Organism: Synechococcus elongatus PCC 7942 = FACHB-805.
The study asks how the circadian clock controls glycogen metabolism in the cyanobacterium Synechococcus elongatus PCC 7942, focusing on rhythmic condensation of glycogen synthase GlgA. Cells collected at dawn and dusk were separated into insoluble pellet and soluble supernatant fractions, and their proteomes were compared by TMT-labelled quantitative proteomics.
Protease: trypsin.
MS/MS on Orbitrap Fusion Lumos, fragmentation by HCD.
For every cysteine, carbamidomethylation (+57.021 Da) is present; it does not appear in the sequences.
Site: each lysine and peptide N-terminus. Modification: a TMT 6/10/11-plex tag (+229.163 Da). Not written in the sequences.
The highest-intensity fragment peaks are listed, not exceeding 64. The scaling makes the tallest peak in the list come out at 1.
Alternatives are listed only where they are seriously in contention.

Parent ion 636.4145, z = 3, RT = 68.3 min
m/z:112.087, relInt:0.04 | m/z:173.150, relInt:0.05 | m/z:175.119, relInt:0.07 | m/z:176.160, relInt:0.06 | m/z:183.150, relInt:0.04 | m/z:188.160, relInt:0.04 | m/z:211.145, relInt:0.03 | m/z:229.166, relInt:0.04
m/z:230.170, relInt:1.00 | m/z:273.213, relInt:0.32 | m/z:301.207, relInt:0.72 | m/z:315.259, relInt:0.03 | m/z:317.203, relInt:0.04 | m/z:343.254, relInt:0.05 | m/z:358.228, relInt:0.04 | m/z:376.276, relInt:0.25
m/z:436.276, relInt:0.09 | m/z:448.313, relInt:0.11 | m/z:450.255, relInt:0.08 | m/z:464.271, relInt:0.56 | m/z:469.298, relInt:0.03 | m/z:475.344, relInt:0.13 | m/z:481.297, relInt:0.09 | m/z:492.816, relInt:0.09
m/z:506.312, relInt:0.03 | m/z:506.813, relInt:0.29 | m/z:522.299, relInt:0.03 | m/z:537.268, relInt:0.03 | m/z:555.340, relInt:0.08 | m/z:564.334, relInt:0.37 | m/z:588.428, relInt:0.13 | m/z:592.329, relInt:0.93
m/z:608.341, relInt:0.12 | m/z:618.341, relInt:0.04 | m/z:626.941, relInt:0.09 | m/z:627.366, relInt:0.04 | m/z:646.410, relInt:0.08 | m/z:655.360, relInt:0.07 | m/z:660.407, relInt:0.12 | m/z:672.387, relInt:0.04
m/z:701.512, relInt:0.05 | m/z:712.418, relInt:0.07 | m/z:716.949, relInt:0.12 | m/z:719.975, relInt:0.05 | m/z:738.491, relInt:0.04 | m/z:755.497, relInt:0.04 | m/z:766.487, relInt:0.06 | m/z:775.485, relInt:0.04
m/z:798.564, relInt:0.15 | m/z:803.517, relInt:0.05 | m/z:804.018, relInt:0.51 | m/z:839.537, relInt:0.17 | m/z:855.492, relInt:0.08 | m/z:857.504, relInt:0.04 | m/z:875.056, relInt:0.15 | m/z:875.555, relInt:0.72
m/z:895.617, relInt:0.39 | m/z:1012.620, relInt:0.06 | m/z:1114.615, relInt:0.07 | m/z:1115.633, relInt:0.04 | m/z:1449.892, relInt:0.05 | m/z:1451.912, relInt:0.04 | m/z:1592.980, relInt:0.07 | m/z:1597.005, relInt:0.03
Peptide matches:
* APAGEKPPLLVK (99%)
Mods: only the fixed ones
Formula: C81[13C]12H158N17[15N]3O21
Calculated mass: 1906.2224 Da
Precursor mass error: -0.4 ppm
Measured neutral mass: 1906.222 Da
Ions assigned:
m/z:112.087, relInt:0.04, id:unassigned | m/z:173.150, relInt:0.05, id:unassigned | m/z:175.119, relInt:0.07, id:unassigned | m/z:176.160, relInt:0.06, id:unassigned | m/z:183.150, relInt:0.04, id:unassigned | m/z:188.160, relInt:0.04, id:unassigned | m/z:211.145, relInt:0.03, id:unassigned | m/z:229.166, relInt:0.04, id:unassigned
m/z:230.170, relInt:1.00, id:intact tag | m/z:273.213, relInt:0.32, id:a1 | m/z:301.207, relInt:0.72, id:b1 | m/z:315.259, relInt:0.03, id:unassigned | m/z:317.203, relInt:0.04, id:unassigned | m/z:343.254, relInt:0.05, id:unassigned | m/z:358.228, relInt:0.04, id:unassigned | m/z:376.276, relInt:0.25, id:y1
m/z:436.276, relInt:0.09, id:unassigned | m/z:448.313, relInt:0.11, id:y6^2 | m/z:450.255, relInt:0.08, id:unassigned | m/z:464.271, relInt:0.56, id:unassigned | m/z:469.298, relInt:0.03, id:b3 | m/z:475.344, relInt:0.13, id:y2 | m/z:481.297, relInt:0.09, id:unassigned | m/z:492.816, relInt:0.09, id:unassigned
m/z:506.312, relInt:0.03, id:unassigned | m/z:506.813, relInt:0.29, id:b6^2 | m/z:522.299, relInt:0.03, id:unassigned | m/z:537.268, relInt:0.03, id:unassigned | m/z:555.340, relInt:0.08, id:b7^2 | m/z:564.334, relInt:0.37, id:unassigned | m/z:588.428, relInt:0.13, id:y3 | m/z:592.329, relInt:0.93, id:unassigned
m/z:608.341, relInt:0.12, id:unassigned | m/z:618.341, relInt:0.04, id:unassigned | m/z:626.941, relInt:0.09, id:y7^2 | m/z:627.366, relInt:0.04, id:a5 | m/z:646.410, relInt:0.08, id:unassigned | m/z:655.360, relInt:0.07, id:b5 | m/z:660.407, relInt:0.12, id:b9^2 | m/z:672.387, relInt:0.04, id:unassigned
m/z:701.512, relInt:0.05, id:y4 | m/z:712.418, relInt:0.07, id:PAGEK internal | m/z:716.949, relInt:0.12, id:b10^2 | m/z:719.975, relInt:0.05, id:y9^2 | m/z:738.491, relInt:0.04, id:unassigned | m/z:755.497, relInt:0.04, id:y10^2 | m/z:766.487, relInt:0.06, id:b11^2 | m/z:775.485, relInt:0.04, id:unassigned
m/z:798.564, relInt:0.15, id:y5 | m/z:803.517, relInt:0.05, id:unassigned | m/z:804.018, relInt:0.51, id:y11^2 | m/z:839.537, relInt:0.17, id:unassigned | m/z:855.492, relInt:0.08, id:unassigned | m/z:857.504, relInt:0.04, id:unassigned | m/z:875.056, relInt:0.15, id:unassigned | m/z:875.555, relInt:0.72, id:unassigned
m/z:895.617, relInt:0.39, id:y6 | m/z:1012.620, relInt:0.06, id:b6 | m/z:1114.615, relInt:0.07, id:unassigned | m/z:1115.633, relInt:0.04, id:unassigned | m/z:1449.892, relInt:0.05, id:unassigned | m/z:1451.912, relInt:0.04, id:unassigned | m/z:1592.980, relInt:0.07, id:unassigned | m/z:1597.005, relInt:0.03, id:unassigned